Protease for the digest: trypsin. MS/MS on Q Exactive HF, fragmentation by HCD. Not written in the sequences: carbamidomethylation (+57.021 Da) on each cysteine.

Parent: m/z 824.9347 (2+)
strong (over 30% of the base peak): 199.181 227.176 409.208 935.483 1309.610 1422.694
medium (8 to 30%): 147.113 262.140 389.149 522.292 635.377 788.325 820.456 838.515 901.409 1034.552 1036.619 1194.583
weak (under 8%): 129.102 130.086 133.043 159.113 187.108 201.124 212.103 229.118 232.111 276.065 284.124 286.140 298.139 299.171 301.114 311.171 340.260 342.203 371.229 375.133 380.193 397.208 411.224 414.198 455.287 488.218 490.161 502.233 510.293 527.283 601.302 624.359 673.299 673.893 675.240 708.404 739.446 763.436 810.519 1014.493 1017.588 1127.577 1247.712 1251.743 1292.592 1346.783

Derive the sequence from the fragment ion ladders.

The precursor is at m/z 824.9347, its charge is 2+, and its neutral mass is 1647.855 Da.

y series read C-terminus first; origin at water plus a proton (19.018):
y1 147.113: +128.095 = K
y2 262.140: +115.027 = D
y3 409.208: +147.068 = F
y4 522.292: +113.084 = L/I
y5 635.377: +113.085 = L/I
y6 763.436: +128.059 = Q
y7 820.456: +57.020 = G
y8 935.483: +115.027 = D
y9 1034.552: +99.069 = V
y10 1194.583: +160.031 = C(+57.02)
y11 1309.610: +115.027 = D
y12 1422.694: +113.084 = L/I
What is left from the last y ion to MH+: 226.17 = possibly L/I + L/I

b series | from N-terminus | start H+ (1.007):
b2 227.176: +226.169 = possibly L/I + L/I
b3 340.260: +113.084 = L/I
b4 455.287: +115.027 = D
b? 1014.493: +559.206 = residues not identified by this step
b? 1127.577: +113.084 = L/I

The steps fix {226.169}LDCVDGQLLFDK, where a mass stands for residues that they leave open. Read L as L or I.

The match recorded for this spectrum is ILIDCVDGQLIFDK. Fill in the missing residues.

IL accounts for the 226.169 gap (calc. 226.168).
Whole peptide: calculated 1647.854 Da, measured 1647.855.

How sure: 99%
Annotation: 147.113 -> y1 | 262.140 -> y2 | 409.208 -> y3 | 522.292 -> y4 | 635.377 -> y5 | 763.436 -> y6 | 820.456 -> y7 | 935.483 -> y8 | 1034.552 -> y9 | 1194.583 -> y10 | 1309.610 -> y11 | 1422.694 -> y12 | 227.176 -> b2 | 340.260 -> b3 | 455.287 -> b4 | 1014.493 -> b9 | 1127.577 -> b10 | 129.102 -> y1-H2O | 130.086 -> y1-NH3 | 1292.592 -> y11-NH3 | 199.181 -> a2 | 201.124 -> int ID-CO | 229.118 -> int ID | 276.065 -> int DC | 299.171 -> int GQL | 301.114 -> int DGQ | 342.203 -> int LID | 375.133 -> int DCV | 389.149 -> int IDC | 414.198 -> int DGQL | 488.218 -> int IDCV | 490.161 -> int DCVD | 502.233 -> int LIDC | 133.043 -> immonium C(cam)